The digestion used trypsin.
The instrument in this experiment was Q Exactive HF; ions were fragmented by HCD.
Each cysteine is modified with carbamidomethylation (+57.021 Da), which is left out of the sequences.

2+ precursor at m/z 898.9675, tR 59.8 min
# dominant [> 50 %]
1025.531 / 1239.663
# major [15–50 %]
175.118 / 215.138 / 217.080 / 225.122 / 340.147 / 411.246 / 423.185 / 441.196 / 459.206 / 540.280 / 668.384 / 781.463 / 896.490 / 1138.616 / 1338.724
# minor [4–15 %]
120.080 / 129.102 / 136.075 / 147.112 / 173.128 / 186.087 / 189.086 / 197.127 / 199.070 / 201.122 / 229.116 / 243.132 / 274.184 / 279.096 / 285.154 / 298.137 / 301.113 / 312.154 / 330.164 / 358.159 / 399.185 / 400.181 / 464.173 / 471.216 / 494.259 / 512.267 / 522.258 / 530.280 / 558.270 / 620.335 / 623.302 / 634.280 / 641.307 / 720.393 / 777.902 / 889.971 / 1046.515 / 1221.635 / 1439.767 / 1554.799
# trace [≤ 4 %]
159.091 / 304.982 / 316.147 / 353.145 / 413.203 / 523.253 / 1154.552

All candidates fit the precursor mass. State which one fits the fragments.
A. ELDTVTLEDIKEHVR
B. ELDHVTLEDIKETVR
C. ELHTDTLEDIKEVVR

A, peptide ELDTVTLEDIKEHVR. Count the b and y ions that match: 20 for A, 8 for B and 5 for C.

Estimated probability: 99%
Assignments: y1 = 175.118, y2 = 274.184, y3 = 411.246, y4 = 540.280, y5 = 668.384, y6 = 781.463, y7 = 896.490, y8 = 1025.531, y9 = 1138.616, y10 = 1239.663, y10++ = 620.335, y11 = 1338.724, y12 = 1439.767, y12++ = 720.393, y13 = 1554.799, y13++ = 777.902, b2 = 243.132, b3 = 358.159, b4 = 459.206, b5 = 558.270, y4-NH3 = 523.253, y10-H2O = 1221.635, b2-H2O = 225.122, b3-H2O = 340.147, b4-H2O = 441.196, b6-H2O = 641.307, a2 = 215.138, a3 = 330.164, a5 = 530.280, prec-H2O++ = 889.971, internal TV-CO = 173.128, internal DT-CO = 189.086, internal DT-H2O = 199.070, internal TV = 201.122, internal DT = 217.080, internal LD = 229.116, internal DTV-H2O = 298.137, internal DTV = 316.147